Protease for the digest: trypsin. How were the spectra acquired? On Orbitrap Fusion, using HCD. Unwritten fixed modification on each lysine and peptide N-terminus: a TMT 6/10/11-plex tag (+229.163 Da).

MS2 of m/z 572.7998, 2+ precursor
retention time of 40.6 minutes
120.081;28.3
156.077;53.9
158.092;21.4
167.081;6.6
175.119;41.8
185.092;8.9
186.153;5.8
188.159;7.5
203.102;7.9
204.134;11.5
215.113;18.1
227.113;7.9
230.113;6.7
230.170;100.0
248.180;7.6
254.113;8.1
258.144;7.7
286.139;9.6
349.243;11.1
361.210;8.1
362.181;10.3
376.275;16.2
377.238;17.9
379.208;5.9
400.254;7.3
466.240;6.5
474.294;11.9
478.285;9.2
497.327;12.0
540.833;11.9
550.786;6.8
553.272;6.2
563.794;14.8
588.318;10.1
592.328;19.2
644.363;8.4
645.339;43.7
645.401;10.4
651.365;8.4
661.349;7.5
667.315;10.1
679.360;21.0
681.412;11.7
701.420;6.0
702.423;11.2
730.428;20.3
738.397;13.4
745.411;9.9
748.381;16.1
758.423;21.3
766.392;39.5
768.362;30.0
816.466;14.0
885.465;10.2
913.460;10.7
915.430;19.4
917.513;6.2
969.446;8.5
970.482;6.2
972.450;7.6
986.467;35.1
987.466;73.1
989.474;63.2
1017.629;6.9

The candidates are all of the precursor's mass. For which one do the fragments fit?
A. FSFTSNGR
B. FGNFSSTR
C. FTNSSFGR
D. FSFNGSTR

Option C, FTNSSFGR.

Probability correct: 99%
Ion assignments:
y1+ 175.119
y3+ 379.208
y4+ 466.240
y5+ 553.272
y6+ 667.315
y7+ 768.362
b1+ 377.238
b2+ 478.285
b3+ 592.328
b4+ 679.360
b5+ 766.392
b6+ 913.460
b7+ 970.482
y1-NH3+ 158.092
y2-NH3+ 215.113
y3-NH3+ 362.181
b4-H2O+ 661.349
b5-H2O+ 748.381
a1+ 349.243
a4+ 651.365
a5+ 738.397
a6+ 885.465
precursor-H2O++ 563.794
imm. F 120.081
cleaved tag 230.170